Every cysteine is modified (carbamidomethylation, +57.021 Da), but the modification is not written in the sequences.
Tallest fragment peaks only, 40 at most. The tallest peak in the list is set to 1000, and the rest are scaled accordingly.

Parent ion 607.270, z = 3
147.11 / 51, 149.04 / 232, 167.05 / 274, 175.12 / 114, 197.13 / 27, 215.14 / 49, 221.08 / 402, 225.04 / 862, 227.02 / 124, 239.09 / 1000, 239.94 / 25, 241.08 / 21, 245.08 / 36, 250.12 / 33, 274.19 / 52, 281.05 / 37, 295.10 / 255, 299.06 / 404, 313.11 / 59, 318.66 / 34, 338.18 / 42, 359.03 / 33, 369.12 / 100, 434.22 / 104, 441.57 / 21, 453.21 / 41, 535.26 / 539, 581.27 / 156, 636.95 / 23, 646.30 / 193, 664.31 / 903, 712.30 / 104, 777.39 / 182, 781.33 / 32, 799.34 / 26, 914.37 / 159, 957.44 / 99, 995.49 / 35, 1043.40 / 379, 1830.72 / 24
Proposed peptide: SIHDQMSDEIETCVR, probability 99%
Mods: only the fixed ones | Elemental formula: C72H118N22O29S2 | Calculated monoisotopic mass: 1818.7876 Da | Share of listed intensity explained: 42% | Backbone bonds with an ion: 12 of 14 | Source protein: Venom polypeptide (CELE_Y47A7.2, Q9BKR3) | Measured neutral mass: 1818.788 Da | Residues whose order the peaks leave open: S1-H3
Labelled peaks:
y5 664.31
y4 535.26
b9 1043.40
y5-H2O 646.30
y6 777.39
b8 914.37
b5 581.27
y1 175.12
y3 434.22
b6 712.30
y2 274.19
b3 338.18
b4 453.21
DE internal 245.08
b7-H2O 781.33
b7 799.34

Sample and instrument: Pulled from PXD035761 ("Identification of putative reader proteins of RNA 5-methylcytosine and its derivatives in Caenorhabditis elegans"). Sample from Caenorhabditis elegans. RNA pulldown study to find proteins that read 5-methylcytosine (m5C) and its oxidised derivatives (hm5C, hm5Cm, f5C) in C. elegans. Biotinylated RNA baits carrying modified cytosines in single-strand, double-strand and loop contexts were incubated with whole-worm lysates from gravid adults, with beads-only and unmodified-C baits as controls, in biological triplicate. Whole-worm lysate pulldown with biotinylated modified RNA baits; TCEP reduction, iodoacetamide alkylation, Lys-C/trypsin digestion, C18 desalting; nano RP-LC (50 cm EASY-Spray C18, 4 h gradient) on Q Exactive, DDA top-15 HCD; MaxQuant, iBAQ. Sample details: material: whole worm lysate, RNA bait pulldown; time: gravid adult; medium: NGM plates with E. coli HB101. Digest: trypsin. Data acquired on Q Exactive. Charge deconvolution was applied to those fragments whose charge was readable.